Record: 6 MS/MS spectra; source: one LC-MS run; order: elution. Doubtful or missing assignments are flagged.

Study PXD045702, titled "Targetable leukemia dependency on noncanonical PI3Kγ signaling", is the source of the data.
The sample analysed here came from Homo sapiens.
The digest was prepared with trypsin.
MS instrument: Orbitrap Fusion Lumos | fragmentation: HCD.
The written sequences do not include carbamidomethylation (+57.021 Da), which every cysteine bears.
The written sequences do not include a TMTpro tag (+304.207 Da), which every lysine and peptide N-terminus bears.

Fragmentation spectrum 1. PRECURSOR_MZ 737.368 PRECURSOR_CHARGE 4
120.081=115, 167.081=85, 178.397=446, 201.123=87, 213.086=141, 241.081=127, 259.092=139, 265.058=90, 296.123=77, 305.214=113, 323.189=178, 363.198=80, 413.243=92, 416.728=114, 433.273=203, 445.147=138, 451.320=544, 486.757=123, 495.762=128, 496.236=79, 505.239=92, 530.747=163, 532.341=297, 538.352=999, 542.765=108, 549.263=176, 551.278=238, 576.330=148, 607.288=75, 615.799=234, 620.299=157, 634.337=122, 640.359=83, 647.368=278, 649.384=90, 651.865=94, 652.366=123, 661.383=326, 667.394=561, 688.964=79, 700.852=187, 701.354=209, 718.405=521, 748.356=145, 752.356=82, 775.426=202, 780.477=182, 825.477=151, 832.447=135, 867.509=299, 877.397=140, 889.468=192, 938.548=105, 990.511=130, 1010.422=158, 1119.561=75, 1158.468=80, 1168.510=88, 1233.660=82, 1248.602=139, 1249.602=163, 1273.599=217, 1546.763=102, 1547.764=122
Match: QVENGGTEEVAQPS[Phospho]PTASLESK - 95%
Mods: phosphorylation on S14
Measured neutral mass: 2945.443 Da
Assigned peaks:
120.081=115 "?", 167.081=85 "?", 178.397=446 "?", 201.123=87 "internal SL", 213.086=141 "?", 241.081=127 "internal EE-H2O", 259.092=139 "internal EE", 265.058=90 "internal PS[Phospho]", 296.123=77 "?", 305.214=113 "whole tag", 323.189=178 "?", 363.198=80 "?", 413.243=92 "?", 416.728=114 "?", 433.273=203 "b1", 445.147=138 "?", 451.320=544 "y1", 486.757=123 "?", 495.762=128 "?", 496.236=79 "?", 505.239=92 "?", 530.747=163 "?", 532.341=297 "b2", 538.352=999 "y2", 542.765=108 "?", 549.263=176 "?", 551.278=238 "?", 576.330=148 "?", 607.288=75 "?", 615.799=234 "?", 620.299=157 "?", 634.337=122 "?", 640.359=83 "?", 647.368=278 "?", 649.384=90 "y3-H2O", 651.865=94 "y10-H3PO4++", 652.366=123 "y10-H3PO4++ 13C", 661.383=326 "b3", 667.394=561 "y3", 688.964=79 "?", 700.852=187 "y10++", 701.354=209 "y10++ 13C", 718.405=521 "?", 748.356=145 "?", 752.356=82 "?", 775.426=202 "b4", 780.477=182 "y4", 825.477=151 "?", 832.447=135 "b5", 867.509=299 "y5", 877.397=140 "?", 889.468=192 "b6", 938.548=105 "y6", 990.511=130 "b7", 1010.422=158 "?", 1119.561=75 "b8", 1158.468=80 "?", 1168.510=88 "?", 1233.660=82 "?", 1248.602=139 "b9", 1249.602=163 "b9 13C", 1273.599=217 "?", 1546.763=102 "b12", 1547.764=122 "b12 13C"

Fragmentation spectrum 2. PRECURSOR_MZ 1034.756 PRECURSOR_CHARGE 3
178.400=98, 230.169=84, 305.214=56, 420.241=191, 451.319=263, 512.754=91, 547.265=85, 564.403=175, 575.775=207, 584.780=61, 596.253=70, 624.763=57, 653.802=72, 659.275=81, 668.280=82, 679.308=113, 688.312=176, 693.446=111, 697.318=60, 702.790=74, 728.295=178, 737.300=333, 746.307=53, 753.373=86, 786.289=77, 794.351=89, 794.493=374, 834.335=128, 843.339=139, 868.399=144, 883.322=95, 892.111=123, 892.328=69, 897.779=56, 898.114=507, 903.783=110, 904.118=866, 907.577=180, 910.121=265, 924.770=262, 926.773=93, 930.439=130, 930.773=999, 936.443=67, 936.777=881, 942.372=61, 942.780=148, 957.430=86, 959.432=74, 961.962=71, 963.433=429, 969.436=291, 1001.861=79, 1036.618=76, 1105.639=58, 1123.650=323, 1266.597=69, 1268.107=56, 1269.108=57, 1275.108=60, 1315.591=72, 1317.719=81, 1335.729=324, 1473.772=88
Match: DTYS[Phospho]DRS[Phospho]GSS[Phospho]S[Phospho]PDSEITELK - 60%; alternatively DT[Phospho]YSDRS[Phospho]GSS[Phospho]S[Phospho]PDSEITELK - 20%; alternatively DTYS[Phospho]DRSGS[Phospho]S[Phospho]S[Phospho]PDSEITELK - 10%
Measured neutral mass: 3101.246 Da
Assigned peaks, assuming the first:
178.400=98 "?", 230.169=84 "?", 305.214=56 "whole tag", 420.241=191 "b1", 451.319=263 "y1", 512.754=91 "b6-H3PO4++", 547.265=85 "?", 564.403=175 "y2", 575.775=207 "?", 584.780=61 "?", 596.253=70 "b7-H3PO4++", 624.763=57 "b8-H3PO4++", 653.802=72 "?", 659.275=81 "?", 668.280=82 "b9-H3PO4++", 679.308=113 "?", 688.312=176 "?", 693.446=111 "y3", 697.318=60 "?", 702.790=74 "?", 728.295=178 "?", 737.300=333 "?", 746.307=53 "?", 753.373=86 "b4-H3PO4", 786.289=77 "?", 794.351=89 "?", 794.493=374 "y4", 834.335=128 "?", 843.339=139 "?", 868.399=144 "b5-H3PO4", 883.322=95 "?", 892.111=123 "?", 892.328=69 "?", 897.779=56 "?", 898.114=507 "?", 903.783=110 "?", 904.118=866 "?", 907.577=180 "y5", 910.121=265 "?", 924.770=262 "?", 926.773=93 "?", 930.439=130 "?", 930.773=999 "?", 936.443=67 "?", 936.777=881 "?", 942.372=61 "?", 942.780=148 "?", 957.430=86 "?", 959.432=74 "?", 961.962=71 "?", 963.433=429 "?", 969.436=291 "?", 1001.861=79 "?", 1036.618=76 "y6", 1105.639=58 "y7-H2O", 1123.650=323 "y7", 1266.597=69 "?", 1268.107=56 "?", 1269.108=57 "?", 1275.108=60 "?", 1315.591=72 "?", 1317.719=81 "y9-H2O", 1335.729=324 "y9", 1473.772=88 "?"

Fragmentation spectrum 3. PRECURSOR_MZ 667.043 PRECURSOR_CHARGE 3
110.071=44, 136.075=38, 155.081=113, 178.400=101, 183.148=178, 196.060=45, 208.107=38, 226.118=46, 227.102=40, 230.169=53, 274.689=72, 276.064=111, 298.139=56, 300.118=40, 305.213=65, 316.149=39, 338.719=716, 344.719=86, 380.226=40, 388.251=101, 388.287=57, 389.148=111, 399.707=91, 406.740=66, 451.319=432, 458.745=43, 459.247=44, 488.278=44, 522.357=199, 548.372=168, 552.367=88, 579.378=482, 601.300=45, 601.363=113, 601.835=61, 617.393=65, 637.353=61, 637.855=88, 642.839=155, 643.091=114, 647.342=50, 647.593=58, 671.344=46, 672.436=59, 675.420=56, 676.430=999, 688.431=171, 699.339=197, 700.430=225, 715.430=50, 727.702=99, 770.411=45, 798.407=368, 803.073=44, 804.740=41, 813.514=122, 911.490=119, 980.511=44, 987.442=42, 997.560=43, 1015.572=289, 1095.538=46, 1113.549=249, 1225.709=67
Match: S[Phospho]NLVISDPIPGAK - 99%
Mods: phosphorylation on S1
Measured neutral mass: 1998.107 Da
Assigned peaks:
110.071=44 "?", 136.075=38 "?", 155.081=113 "internal PG", 178.400=101 "?", 183.148=178 "?", 196.060=45 "?", 208.107=38 "?", 226.118=46 "internal PGA", 227.102=40 "?", 230.169=53 "?", 274.689=72 "?", 276.064=111 "?", 298.139=56 "internal ISD-H2O", 300.118=40 "internal SDP", 305.213=65 "whole tag", 316.149=39 "internal ISD", 338.719=716 "y4++", 344.719=86 "?", 380.226=40 "?", 388.251=101 "?", 388.287=57 "?", 389.148=111 "?", 399.707=91 "?", 406.740=66 "?", 451.319=432 "y1", 458.745=43 "?", 459.247=44 "?", 488.278=44 "b2-H3PO4", 522.357=199 "y2", 548.372=168 "?", 552.367=88 "?", 579.378=482 "y3", 601.300=45 "?", 601.363=113 "y9++", 601.835=61 "?", 617.393=65 "?", 637.353=61 "?", 637.855=88 "?", 642.839=155 "?", 643.091=114 "?", 647.342=50 "?", 647.593=58 "?", 671.344=46 "a3", 672.436=59 "?", 675.420=56 "?", 676.430=999 "y4", 688.431=171 "?", 699.339=197 "b3", 700.430=225 "b4-H3PO4", 715.430=50 "?", 727.702=99 "?", 770.411=45 "a4", 798.407=368 "b4", 803.073=44 "?", 804.740=41 "?", 813.514=122 "b5-H3PO4", 911.490=119 "b5", 980.511=44 "b6-H2O", 987.442=42 "?", 997.560=43 "?", 1015.572=289 "b7-H3PO4", 1095.538=46 "b7-H2O", 1113.549=249 "b7", 1225.709=67 "b9-H3PO4"

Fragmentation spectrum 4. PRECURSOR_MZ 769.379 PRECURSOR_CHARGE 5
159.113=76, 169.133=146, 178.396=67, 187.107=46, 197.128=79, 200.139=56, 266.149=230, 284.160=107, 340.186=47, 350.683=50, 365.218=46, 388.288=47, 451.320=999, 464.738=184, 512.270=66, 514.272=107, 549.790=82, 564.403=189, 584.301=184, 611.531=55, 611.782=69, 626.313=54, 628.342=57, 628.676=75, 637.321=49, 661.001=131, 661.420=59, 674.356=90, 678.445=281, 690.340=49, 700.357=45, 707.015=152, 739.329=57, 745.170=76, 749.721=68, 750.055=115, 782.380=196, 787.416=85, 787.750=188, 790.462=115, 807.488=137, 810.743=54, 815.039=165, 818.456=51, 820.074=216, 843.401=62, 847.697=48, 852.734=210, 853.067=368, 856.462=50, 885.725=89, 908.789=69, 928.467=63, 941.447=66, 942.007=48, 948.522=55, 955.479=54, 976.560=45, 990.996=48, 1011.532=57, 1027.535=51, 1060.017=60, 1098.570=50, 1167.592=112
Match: EEHLDVAS[Phospho]PDKAS[Phospho]S[Phospho]PELPVSVENIK - 55%; alternatively EEHLDVAS[Phospho]PDKASS[Phospho]PELPVS[Phospho]VENIK - 35%; alternatively EEHLDVAS[Phospho]PDKAS[Phospho]SPELPVS[Phospho]VENIK - 5%
Measured neutral mass: 3841.859 Da
Assigned peaks, assuming the first:
159.113=76 "internal VS-CO", 169.133=146 "internal PV-CO", 178.396=67 "?", 187.107=46 "internal VS", 197.128=79 "internal PV", 200.139=56 "?", 266.149=230 "internal PVS-H2O", 284.160=107 "internal PVS", 340.186=47 "internal PEL", 350.683=50 "b3++", 365.218=46 "?", 388.288=47 "?", 451.320=999 "y1", 464.738=184 "b5++", 512.270=66 "internal PVSVE", 514.272=107 "b6++", 549.790=82 "b7++", 564.403=189 "y2", 584.301=184 "b8-H3PO4++", 611.531=55 "?", 611.782=69 "?", 626.313=54 "internal PVSVEN", 628.342=57 "?", 628.676=75 "?", 637.321=49 "b11+++", 661.001=131 "b12+++", 661.420=59 "y3-NH3", 674.356=90 "?", 678.445=281 "y3", 690.340=49 "b10-H3PO4++", 700.357=45 "b3", 707.015=152 "?", 739.329=57 "b10++", 745.170=76 "?", 749.721=68 "?", 750.055=115 "?", 782.380=196 "?", 787.416=85 "?", 787.750=188 "?", 790.462=115 "y4-NH3", 807.488=137 "y4", 810.743=54 "?", 815.039=165 "?", 818.456=51 "?", 820.074=216 "?", 843.401=62 "?", 847.697=48 "b16+++", 852.734=210 "?", 853.067=368 "?", 856.462=50 "?", 885.725=89 "?", 908.789=69 "?", 928.467=63 "b5", 941.447=66 "?", 942.007=48 "b12-H3PO4++", 948.522=55 "?", 955.479=54 "b11++", 976.560=45 "y6-NH3", 990.996=48 "b12++", 1011.532=57 "?", 1027.535=51 "b6", 1060.017=60 "?", 1098.570=50 "b7", 1167.592=112 "b8-H3PO4"

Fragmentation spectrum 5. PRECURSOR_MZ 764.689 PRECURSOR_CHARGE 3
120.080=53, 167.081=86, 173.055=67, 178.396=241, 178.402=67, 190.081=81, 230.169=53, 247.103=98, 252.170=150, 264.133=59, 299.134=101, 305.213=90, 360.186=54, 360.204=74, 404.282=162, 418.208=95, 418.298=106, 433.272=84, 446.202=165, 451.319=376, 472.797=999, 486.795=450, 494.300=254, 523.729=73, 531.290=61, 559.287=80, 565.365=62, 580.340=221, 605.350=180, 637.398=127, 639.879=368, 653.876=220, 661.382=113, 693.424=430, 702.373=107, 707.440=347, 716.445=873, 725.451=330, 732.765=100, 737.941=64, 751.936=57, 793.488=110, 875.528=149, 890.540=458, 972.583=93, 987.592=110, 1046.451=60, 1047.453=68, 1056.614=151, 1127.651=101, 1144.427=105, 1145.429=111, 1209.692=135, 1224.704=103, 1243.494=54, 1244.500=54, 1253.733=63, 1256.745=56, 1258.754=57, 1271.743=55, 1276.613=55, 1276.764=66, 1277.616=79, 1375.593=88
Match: VNSDCDS[Phospho]VLPSNFLLGGN - 35%; alternatively VNS[Phospho]DCDSVLPSNFLLGGN - 25%
Measured neutral mass: 2291.045 Da
Assigned peaks, assuming the first:
120.080=53 "imm(F)", 167.081=86 "?", 173.055=67 "y2-NH3", 178.396=241 "?", 178.402=67 "?", 190.081=81 "y2", 230.169=53 "?", 247.103=98 "y3", 252.170=150 "?", 264.133=59 "?", 299.134=101 "?", 305.213=90 "whole tag", 360.186=54 "y4", 360.204=74 "?", 404.282=162 "b1", 418.208=95 "?", 418.298=106 "?", 433.272=84 "?", 446.202=165 "?", 451.319=376 "?", 472.797=999 "?", 486.795=450 "?", 494.300=254 "?", 523.729=73 "?", 531.290=61 "?", 559.287=80 "?", 565.365=62 "?", 580.340=221 "?", 605.350=180 "b3", 637.398=127 "?", 639.879=368 "?", 653.876=220 "?", 661.382=113 "?", 693.424=430 "?", 702.373=107 "b4-H2O", 707.440=347 "?", 716.445=873 "?", 725.451=330 "?", 732.765=100 "?", 737.941=64 "?", 751.936=57 "?", 793.488=110 "?", 875.528=149 "?", 890.540=458 "?", 972.583=93 "?", 987.592=110 "?", 1046.451=60 "?", 1047.453=68 "?", 1056.614=151 "?", 1127.651=101 "?", 1144.427=105 "b7-H2O", 1145.429=111 "b7-H2O 13C", 1209.692=135 "?", 1224.704=103 "?", 1243.494=54 "b8-H2O", 1244.500=54 "b8-H2O 13C", 1253.733=63 "?", 1256.745=56 "?", 1258.754=57 "?", 1271.743=55 "?", 1276.613=55 "b9-H3PO4", 1276.764=66 "?", 1277.616=79 "b9-H3PO4 13C", 1375.593=88 "?"

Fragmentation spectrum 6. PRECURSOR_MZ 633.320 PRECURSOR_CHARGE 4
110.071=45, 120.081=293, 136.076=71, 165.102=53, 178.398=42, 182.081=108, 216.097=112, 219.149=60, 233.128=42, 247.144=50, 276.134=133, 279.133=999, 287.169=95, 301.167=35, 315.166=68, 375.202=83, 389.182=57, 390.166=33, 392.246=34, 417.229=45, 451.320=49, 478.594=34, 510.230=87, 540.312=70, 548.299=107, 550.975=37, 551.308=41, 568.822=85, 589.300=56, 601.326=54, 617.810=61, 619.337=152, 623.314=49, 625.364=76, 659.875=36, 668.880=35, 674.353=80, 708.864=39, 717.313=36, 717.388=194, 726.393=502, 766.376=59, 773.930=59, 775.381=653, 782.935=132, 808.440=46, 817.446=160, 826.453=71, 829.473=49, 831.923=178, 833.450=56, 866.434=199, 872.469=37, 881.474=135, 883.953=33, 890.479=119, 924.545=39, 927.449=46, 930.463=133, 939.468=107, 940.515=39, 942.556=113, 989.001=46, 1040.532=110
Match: SSS[Phospho]APLIHGLSDLSQVFQPY - 55%; alternatively SS[Phospho]SAPLIHGLSDLSQVFQPY - 45%
Measured neutral mass: 2529.251 Da
Assigned peaks, assuming the first:
110.071=45 "imm(H)", 120.081=293 "imm(F)", 136.076=71 "imm(Y)", 165.102=53 "?", 178.398=42 "?", 182.081=108 "y1", 216.097=112 "internal SQ", 219.149=60 "internal VF-CO", 233.128=42 "?", 247.144=50 "internal VF", 276.134=133 "internal FQ", 279.133=999 "y2", 287.169=95 "?", 301.167=35 "?", 315.166=68 "internal SQV", 375.202=83 "internal QVF", 389.182=57 "y3-H2O", 390.166=33 "y3-NH3", 392.246=34 "b1", 417.229=45 "?", 451.320=49 "?", 478.594=34 "?", 510.230=87 "?", 540.312=70 "b8-H3PO4++", 548.299=107 "b3-H3PO4", 550.975=37 "?", 551.308=41 "?", 568.822=85 "b9-H3PO4++", 589.300=56 "b8++", 601.326=54 "?", 617.810=61 "b9++", 619.337=152 "b4-H3PO4", 623.314=49 "?", 625.364=76 "b10-H3PO4++", 659.875=36 "?", 668.880=35 "b11-H3PO4++", 674.353=80 "b10++", 708.864=39 "b11-H2O++", 717.313=36 "b4", 717.388=194 "?", 726.393=502 "b12-H3PO4++", 766.376=59 "b12-H2O++", 773.930=59 "?", 775.381=653 "b12++", 782.935=132 "b13-H3PO4++", 808.440=46 "?", 817.446=160 "?", 826.453=71 "b14-H3PO4++", 829.473=49 "b6-H3PO4", 831.923=178 "b13++", 833.450=56 "?", 866.434=199 "b14-H2O++", 872.469=37 "?", 881.474=135 "?", 883.953=33 "?", 890.479=119 "b15-H3PO4++", 924.545=39 "?", 927.449=46 "b6", 930.463=133 "b15-H2O++", 939.468=107 "b15++", 940.515=39 "?", 942.556=113 "b7-H3PO4", 989.001=46 "b16++", 1040.532=110 "b7"